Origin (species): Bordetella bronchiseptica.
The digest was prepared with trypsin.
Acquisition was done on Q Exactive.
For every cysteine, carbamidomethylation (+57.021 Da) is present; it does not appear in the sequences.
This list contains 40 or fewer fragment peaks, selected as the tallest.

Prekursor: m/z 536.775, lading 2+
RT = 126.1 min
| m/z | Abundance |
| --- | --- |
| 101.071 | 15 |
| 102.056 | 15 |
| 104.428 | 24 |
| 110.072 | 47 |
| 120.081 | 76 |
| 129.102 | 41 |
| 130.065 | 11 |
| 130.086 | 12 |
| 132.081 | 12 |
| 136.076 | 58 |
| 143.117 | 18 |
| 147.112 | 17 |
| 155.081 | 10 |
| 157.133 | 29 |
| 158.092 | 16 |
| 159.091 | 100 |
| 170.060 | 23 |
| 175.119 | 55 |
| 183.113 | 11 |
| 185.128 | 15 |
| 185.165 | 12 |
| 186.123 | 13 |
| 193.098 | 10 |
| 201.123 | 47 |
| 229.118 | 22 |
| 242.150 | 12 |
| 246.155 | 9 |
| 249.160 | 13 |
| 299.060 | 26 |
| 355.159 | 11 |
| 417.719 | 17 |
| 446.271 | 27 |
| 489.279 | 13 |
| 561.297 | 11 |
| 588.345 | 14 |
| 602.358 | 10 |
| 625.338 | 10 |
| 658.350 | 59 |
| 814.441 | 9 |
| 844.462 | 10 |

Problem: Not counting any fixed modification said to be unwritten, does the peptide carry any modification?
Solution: The answer is no.

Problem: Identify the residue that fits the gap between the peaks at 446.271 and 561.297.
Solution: The step is 115.026; aspartate (D) has residue mass 115.027 and matches it.

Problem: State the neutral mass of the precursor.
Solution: 1071.535 Da [(m/z − 1.00728) × 2].

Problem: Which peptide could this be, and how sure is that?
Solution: EVWPDVTAR
ID confidence: firm, 99%

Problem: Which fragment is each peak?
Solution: 159.091 (imm. W), 658.350 (y6+), 175.119 (y1+), 201.123 (a2+), 446.271 (y4+), 229.118 (b2+), 158.092 (y1-NH3+), 102.056 (a1+), 561.297 (y5+), 246.155 (y2+)

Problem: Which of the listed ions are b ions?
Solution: b2.